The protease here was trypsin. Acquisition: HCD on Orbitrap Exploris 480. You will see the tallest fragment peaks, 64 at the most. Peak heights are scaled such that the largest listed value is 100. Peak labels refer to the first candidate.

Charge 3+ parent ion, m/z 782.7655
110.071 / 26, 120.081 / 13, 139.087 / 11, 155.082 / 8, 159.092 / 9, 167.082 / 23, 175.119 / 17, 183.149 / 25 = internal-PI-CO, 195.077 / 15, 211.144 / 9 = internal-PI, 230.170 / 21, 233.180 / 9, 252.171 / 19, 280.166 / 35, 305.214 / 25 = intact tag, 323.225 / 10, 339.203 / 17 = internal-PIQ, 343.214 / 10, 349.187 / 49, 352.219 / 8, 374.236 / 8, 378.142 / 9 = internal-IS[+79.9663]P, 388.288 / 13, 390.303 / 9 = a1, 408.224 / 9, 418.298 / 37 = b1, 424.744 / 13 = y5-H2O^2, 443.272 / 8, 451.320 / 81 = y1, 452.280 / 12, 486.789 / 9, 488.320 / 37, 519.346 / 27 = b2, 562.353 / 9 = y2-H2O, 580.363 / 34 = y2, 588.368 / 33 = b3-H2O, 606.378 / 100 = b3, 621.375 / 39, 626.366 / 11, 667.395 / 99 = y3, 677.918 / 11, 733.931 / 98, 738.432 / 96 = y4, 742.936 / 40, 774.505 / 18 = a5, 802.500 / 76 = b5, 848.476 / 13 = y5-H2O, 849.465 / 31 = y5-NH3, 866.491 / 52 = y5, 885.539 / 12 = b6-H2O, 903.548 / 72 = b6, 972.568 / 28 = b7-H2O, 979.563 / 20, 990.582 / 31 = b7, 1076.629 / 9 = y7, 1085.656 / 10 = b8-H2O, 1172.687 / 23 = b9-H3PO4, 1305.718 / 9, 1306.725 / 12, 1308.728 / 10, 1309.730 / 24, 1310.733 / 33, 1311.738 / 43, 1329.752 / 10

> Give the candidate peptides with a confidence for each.
- [+304.2071]-LTSPVTSIS[+79.9663]PIQASEK[+304.2071] [0.95]

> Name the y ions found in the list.
y1, y2, y3, y4, y5 and y7.

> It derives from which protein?
BRCA2-interacting transcriptional repressor EMSY (EMSY, Q7Z589), residues 1128 to 1143.

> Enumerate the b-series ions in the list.
b1, b2, b3, b5, b6 and b7.

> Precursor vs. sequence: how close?
The calculated m/z comes out at 782.7653, for an error of +0.3 ppm.